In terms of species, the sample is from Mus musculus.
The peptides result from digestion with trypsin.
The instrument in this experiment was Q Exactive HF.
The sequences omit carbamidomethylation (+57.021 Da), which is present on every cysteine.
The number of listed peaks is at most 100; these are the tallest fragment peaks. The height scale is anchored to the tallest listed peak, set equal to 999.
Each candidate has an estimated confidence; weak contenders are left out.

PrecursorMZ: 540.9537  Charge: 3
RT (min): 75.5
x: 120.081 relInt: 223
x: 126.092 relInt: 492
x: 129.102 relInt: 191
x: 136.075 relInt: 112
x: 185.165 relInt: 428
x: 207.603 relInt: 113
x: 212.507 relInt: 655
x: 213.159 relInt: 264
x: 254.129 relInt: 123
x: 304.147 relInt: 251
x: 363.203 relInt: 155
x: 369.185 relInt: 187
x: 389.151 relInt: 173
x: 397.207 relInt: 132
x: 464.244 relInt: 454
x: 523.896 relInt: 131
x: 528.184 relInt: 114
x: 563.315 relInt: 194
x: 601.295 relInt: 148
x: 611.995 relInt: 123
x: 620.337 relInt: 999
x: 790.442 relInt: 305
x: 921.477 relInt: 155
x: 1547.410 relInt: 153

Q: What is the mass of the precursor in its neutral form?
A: The neutral mass is 1619.839 Da, from (m/z − 1.00728) × 3.

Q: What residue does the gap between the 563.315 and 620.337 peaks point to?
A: Subtraction gives 57.022, which matches the residue mass of glycine (G) (57.021).

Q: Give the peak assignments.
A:
363.203 → y3 +STR
464.244 → y4 +T
563.315 → y5 +V
620.337 → y6 +G
790.442 → y7 +K(ac)
921.477 → y8 +M
213.159 → b2 +LV
601.295 → b5 +VEC
185.165 → a2
389.151 → int(VEC)
126.092 → imm(K(ac)-NH3)

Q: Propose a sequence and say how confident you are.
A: LVVECVMK(ac)GVTSTR - very strong, 99%

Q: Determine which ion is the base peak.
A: At m/z 620.337 the ion is y6, which denotes the last 6 residues (GVTSTR), charge 1+.

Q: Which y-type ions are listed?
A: y3, y4, y5, y6, y7 and y8.